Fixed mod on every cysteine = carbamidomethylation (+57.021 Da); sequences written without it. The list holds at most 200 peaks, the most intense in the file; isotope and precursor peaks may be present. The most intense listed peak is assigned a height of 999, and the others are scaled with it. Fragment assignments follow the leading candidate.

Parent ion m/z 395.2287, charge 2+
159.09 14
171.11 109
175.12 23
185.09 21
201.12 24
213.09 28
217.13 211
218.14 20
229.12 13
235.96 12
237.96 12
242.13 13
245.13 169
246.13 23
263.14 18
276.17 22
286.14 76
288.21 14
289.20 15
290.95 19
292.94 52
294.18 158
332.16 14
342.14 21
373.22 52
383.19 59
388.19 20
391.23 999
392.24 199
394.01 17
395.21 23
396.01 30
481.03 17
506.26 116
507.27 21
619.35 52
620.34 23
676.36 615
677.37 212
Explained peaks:
294.18	y2+ +FK
391.23	y3+ +P
506.26	y4+ +D
619.35	y5+ +I
676.36	y6+ +G
171.11	b2+ +IG
276.17	y2-H2O+
373.22	y3-H2O+
185.09	internal DP-CO
201.12	internal ID-CO
213.09	internal DP
217.13	internal PF-CO
229.12	internal ID
245.13	internal PF
286.14	internal GID
383.19	internal GIDP
218.14	internal PF-CO M+1
246.13	internal PF M+1
392.24	y3+ M+1
507.27	y4+ M+1
677.37	y6+ M+1
Top hit: IGIDPFK [confident, 99%]
PTMs: none
Chemical formula: C38H60N8O10
Share of listed intensity explained: 90%
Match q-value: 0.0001
From protein: Sulfite reductase (cysI, Q9I2Q7)
Organism: Pseudomonas aeruginosa
Order not shown by the fragments: F6-K7

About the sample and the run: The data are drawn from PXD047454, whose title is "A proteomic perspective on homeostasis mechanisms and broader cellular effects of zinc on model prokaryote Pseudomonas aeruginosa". The sample under study is from Pseudomonas aeruginosa PAO1. Conditions of this sample: material: cells; medium: M9 minimal medium; time: 16 h (mid-log phase). Cleavage enzyme: trypsin. Which instrument? Q Exactive.